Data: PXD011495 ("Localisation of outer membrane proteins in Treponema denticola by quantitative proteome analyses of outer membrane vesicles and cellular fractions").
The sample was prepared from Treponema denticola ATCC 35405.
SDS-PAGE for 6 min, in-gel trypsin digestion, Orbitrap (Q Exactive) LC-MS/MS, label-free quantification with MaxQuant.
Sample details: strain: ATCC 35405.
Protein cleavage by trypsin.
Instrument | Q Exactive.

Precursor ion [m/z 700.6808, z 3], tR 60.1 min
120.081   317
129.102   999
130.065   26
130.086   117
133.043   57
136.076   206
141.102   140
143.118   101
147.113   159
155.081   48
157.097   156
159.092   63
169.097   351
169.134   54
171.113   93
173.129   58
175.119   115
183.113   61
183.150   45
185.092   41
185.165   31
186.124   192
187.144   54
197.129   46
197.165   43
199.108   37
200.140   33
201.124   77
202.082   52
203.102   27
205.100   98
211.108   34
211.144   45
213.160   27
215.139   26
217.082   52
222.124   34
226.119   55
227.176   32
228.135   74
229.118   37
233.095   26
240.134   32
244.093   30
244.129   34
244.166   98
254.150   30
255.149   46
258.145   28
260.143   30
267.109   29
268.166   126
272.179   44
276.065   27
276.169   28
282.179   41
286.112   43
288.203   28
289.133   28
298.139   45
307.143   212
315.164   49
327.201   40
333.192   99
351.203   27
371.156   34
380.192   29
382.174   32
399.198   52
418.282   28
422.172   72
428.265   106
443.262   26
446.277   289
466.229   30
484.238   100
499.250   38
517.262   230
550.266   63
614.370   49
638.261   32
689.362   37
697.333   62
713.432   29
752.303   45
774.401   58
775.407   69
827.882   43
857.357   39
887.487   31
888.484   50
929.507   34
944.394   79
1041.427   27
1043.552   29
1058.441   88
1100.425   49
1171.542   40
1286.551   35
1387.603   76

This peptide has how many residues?
Peptide length = 18 residues.

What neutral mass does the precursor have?
Neutral mass: 2099.021 Da; formula: (m/z − 1.00728) × 3.

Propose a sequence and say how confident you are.
FGKLPAVTDINSC[Carbamidomethyl]FKDC[Carbamidomethyl]K [99%]

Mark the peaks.
  129.102 y1-H2O
  120.081 Imm-F
  446.277 b4
  307.143 y2
  147.113 y1
  268.166 internal PAV
  130.086 y1-NH3
  428.265 b4-H2O
  484.238 internal PAVTD
  333.192 b3
  205.100 b2
  1058.441 y8
  944.394 y7
  1387.603 y11
  422.172 y3
  550.266 y4
  697.333 y5
  133.043 Imm-C(cam)
  315.164 internal INS
  614.370 b6
  827.882 y14++
  282.179 internal LPA
  857.357 y6
  1286.551 y10
  929.507 b9
  713.432 b7
  418.282 a4
  289.133 y2-H2O

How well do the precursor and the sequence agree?
The calculated m/z equals 700.6799; accordingly, the error equals +1.2 ppm.

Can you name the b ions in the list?
b2, b3, b4, b6, b7 and b9.

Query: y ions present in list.
y1, y2, y3, y4, y5, y6, y7, y8, y10, y11 and y14.